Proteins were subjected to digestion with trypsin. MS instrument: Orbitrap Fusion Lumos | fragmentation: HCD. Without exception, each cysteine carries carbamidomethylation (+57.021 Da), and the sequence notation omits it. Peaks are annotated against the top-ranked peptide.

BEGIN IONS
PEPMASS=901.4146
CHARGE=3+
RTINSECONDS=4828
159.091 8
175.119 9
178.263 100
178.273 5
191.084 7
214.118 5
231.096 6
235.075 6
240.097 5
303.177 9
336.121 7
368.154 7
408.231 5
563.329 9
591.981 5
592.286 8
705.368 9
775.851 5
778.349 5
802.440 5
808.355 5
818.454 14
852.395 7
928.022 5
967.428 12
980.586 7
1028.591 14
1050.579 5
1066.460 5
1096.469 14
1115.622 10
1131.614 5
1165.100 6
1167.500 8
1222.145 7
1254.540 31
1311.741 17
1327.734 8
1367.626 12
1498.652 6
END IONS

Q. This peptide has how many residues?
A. It contains 22 residues.

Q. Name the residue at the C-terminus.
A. The residue is arginine (R).

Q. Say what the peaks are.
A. 175.119 = y1 +R, 303.177 = y2 +Q, 563.329 = y4 +FI, 852.395 = y6 +CE, 967.428 = y7 +D, 1096.469 = y8 +E, 1167.500 = y9 +A, 1254.540 = y10 +S, 1367.626 = y11 +I, 1498.652 = y12 +M, 214.118 = b2 +VN, 778.349 = b6, 159.091 = imm W

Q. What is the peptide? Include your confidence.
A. VNWQSYLQGQMISAEDCEFIQR - 99%